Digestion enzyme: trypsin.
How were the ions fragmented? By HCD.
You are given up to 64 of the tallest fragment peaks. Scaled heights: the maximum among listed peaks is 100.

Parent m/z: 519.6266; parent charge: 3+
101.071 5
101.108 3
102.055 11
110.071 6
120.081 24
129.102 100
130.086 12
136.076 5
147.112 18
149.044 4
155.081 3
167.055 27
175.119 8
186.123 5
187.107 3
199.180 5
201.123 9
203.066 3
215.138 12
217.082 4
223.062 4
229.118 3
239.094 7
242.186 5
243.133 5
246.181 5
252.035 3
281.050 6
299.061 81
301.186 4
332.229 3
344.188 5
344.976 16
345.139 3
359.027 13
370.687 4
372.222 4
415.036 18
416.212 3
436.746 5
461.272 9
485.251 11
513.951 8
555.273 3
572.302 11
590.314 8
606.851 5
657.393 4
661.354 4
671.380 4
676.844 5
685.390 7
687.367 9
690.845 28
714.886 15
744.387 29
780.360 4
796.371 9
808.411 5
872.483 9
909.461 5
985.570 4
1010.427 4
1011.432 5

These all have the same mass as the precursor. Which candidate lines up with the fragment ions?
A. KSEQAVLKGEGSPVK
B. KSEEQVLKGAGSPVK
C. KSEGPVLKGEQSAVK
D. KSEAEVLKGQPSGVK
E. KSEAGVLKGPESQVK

(E)
The b and y ions that match come to 5 for A, 6 for B, 6 for C, 6 for D and 16 for E.

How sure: 99%
Ions assigned: 101.071 = immonium Q; 101.108 = a(1); 102.055 = immonium E; 129.102 = y(1)-H2O; 130.086 = y(1)-NH3; 147.112 = y(1); 246.181 = y(2); 344.188 = y(6)++; 345.139 = ESQ internal; 416.212 = b(4); 436.746 = y(8)++; 461.272 = y(4); 513.951 = prec-NH3+++; 555.273 = b(6)-NH3; 572.302 = b(6); 590.314 = y(5); 606.851 = y(12)++; 657.393 = a(7); 671.380 = y(13)++; 685.390 = b(7); 687.367 = y(6); 714.886 = y(14)++; 744.387 = y(7); 872.483 = y(8); 985.570 = y(9)